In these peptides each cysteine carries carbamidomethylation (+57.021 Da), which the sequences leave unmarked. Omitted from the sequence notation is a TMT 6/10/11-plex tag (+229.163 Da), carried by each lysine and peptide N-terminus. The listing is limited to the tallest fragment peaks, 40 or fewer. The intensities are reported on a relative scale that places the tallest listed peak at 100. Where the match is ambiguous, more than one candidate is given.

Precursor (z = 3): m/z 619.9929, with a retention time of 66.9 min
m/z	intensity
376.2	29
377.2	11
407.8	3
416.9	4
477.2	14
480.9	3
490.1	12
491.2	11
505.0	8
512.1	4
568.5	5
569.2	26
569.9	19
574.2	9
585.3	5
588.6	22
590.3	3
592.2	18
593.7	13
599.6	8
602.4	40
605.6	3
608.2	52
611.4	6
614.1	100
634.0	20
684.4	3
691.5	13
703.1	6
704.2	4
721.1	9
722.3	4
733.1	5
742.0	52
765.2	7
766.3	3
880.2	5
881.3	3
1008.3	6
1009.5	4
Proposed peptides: {"FIQFDQEEDTK": "almost certain, 99%"}
Chemical formula: C78[13C]8H130N16[15N]2O27; Calculated mass: 1856.9562 Da; Intensity explained: 61%; Bond coverage: 8 of 10; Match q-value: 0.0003; From protein: Ufm1-specific protease 2 (Ufsp2, Q99K23); Protein positions: 79-89; Protein's organism: Mus musculus; Observed mass: 1856.957 Da
Fragment annotation: 376.2 -> y1, 477.2 -> y2, 490.1 -> b2, 505.0 -> b6^2, 569.2 -> b7^2, 574.2 -> y3-H2O, 590.3 -> a3, 592.2 -> y3, 614.1 -> precursor-H2O^3, 634.0 -> b8^2, 691.5 -> b9^2, 703.1 -> y4-H2O, 721.1 -> y4, 722.3 -> y4+i, 742.0 -> b10^2, 765.2 -> b4, 766.3 -> b4+i, 880.2 -> b5, 881.3 -> b5+i, 1008.3 -> b6, 1009.5 -> b6+i

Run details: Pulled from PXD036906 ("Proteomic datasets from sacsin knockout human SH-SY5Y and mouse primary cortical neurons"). The sample under study is from Mus musculus. The sample was digested using trypsin. Fragmentation was done with CID. Low-resolution MS/MS; allow 0.5 m/z on fragment masses.